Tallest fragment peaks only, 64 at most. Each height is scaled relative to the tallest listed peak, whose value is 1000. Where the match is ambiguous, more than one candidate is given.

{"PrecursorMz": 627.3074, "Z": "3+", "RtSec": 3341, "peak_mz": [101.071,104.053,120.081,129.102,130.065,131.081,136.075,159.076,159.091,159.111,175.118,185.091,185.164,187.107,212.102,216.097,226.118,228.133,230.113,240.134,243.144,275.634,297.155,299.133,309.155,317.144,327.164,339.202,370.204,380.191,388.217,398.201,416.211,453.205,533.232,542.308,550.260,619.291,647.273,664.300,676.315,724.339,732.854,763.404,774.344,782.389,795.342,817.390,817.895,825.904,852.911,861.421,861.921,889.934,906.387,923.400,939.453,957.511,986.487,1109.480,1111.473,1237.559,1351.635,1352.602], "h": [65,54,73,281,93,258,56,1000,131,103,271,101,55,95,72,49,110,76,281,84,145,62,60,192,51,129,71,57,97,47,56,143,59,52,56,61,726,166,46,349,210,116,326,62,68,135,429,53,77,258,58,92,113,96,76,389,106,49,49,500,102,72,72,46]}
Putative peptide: TGASVLNKWQMNPYDR, 0.99
Formula: C82H126N24O25S; Monoisotopic mass: 1878.9047 Da; Precursor mass error: -2.3 ppm; Share of listed intensity explained: 81%; Backbone bonds with an ion: 14 of 15; Protein: ATP-dependent RNA helicase DDX1 (DDX1, Q92499); Protein positions: 83-98; Protein's organism: Homo sapiens; Residues whose order the peaks leave open: Y14-D15
Ion assignments:
159.08	b2+
550.26	y4+
1109.48	y8+
795.34	y6+
923.40	y7+
664.30	y5+
732.85	y11++
230.11	b3+
175.12	y1+
131.08	a2+
825.90	y13++
676.32	y10++
299.13	b4-H2O+
619.29	y9++
243.14	internal-NK
398.20	b5-H2O+
782.39	y12++
159.09	immonium W
317.14	b4+
724.34	y11-NH3++
861.92	y14++ isotope
159.11	internal-SV-CO
889.93	y15++
187.11	internal-SV
861.42	y14++
817.90	y13-NH3++ isotope
228.13	internal-LN
212.10	b3-H2O+
101.07	immonium Q
275.63	y4++
542.31	internal-LNKW
416.21	b5+
852.91	y14-NH3++
136.08	immonium Y
388.22	a5+
533.23	y4-NH3+
104.05	immonium M
817.39	y13-NH3++
453.21	y3+
216.10	internal-GAS
957.51	b9+
647.27	y5-NH3+

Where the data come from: organism=Homo sapiens. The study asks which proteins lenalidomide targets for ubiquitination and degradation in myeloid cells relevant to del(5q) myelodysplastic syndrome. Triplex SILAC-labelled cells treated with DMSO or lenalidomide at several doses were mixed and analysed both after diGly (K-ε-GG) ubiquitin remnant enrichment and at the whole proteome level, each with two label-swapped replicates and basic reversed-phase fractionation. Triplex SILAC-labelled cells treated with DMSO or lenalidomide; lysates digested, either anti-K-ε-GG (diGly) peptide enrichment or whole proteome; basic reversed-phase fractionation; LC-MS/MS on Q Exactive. Sample conditions: extract: whole proteome; method: triplex SILAC (light/medium/heavy), basic reversed-phase fractionation, Q Exactive; silac mix: light lenalidomide 1 uM, medium lenalidomide 10 uM, heavy DMSO; fraction: 13. Digestion was done with trypsin. Fragmented using HCD.